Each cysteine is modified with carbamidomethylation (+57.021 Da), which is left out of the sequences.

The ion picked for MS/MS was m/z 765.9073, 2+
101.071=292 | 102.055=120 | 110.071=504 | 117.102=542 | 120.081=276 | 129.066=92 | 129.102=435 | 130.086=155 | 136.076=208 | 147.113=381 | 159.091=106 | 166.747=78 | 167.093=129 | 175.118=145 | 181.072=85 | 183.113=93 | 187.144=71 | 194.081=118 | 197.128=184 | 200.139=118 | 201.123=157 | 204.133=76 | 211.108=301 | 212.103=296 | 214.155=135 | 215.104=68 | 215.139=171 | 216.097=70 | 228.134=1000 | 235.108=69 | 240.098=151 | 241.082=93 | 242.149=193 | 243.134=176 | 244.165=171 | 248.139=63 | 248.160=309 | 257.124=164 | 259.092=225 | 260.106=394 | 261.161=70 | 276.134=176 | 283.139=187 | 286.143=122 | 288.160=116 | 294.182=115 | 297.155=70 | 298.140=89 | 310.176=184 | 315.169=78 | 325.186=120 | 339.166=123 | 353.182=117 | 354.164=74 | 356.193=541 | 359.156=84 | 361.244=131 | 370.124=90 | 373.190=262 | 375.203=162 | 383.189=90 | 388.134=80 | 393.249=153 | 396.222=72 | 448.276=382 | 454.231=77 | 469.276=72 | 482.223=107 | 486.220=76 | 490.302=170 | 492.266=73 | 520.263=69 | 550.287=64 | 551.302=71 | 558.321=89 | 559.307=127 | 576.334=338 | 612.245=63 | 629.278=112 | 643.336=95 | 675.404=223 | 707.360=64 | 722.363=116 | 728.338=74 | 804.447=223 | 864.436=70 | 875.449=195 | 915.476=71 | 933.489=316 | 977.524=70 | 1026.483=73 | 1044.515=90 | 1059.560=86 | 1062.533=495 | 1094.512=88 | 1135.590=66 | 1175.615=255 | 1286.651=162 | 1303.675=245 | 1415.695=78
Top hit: VQQLEEQ[Deamidated]VQSLTK
Confidence in the match: 0.99
Modifications: deamidation on Q7
Elemental formula: C65H111N17O25
Calculated monoisotopic mass: 1529.7937 Da
Explained intensity: 44%
Source protein: EMILIN-1 (EMILIN1, Q9Y6C2)
Position in protein: 178-190
Neutral mass: 1529.800 Da
Residues the ladder does not order: V1-Q2
Peak assignments: {"imm Q": 101.071, "imm E": 102.055, "y1-H2O": 129.102, "y1-NH3": 130.086, "y1": 147.113, "a2": 200.139, "b2-NH3": 211.108, "b2": 228.134, "y2": 248.160, "b3-NH3": 339.166, "b3": 356.193, "y3": 361.244, "int(EEQ[Deamidated]-H2O)": 370.124, "int(EEQ[Deamidated])": 388.134, "y4": 448.276, "b4": 469.276, "int(EQ[Deamidated]VQ)": 486.220, "y5-H2O": 558.321, "y5-NH3": 559.307, "y5": 576.334, "y11-H2O++": 643.336, "y6": 675.404, "y12-H2O++": 707.360, "y7": 804.447, "y8-H2O": 915.476, "y8": 933.489, "y9-H2O": 1044.515, "y9": 1062.533, "y10": 1175.615, "y11-NH3": 1286.651, "y11": 1303.675}

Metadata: The origin of the sample is Homo sapiens. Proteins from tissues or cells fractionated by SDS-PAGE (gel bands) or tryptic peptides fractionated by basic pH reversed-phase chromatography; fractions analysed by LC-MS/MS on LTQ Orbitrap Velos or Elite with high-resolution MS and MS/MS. Sample conditions: clinical group: histologically normal; time: adult; material: lung; extract: basic reversed-phase peptide fractionation; method: basic reversed-phase fractionation, LTQ Orbitrap Velos; fraction: 15. Proteolysis was carried out with trypsin. Fragmentation used: HCD.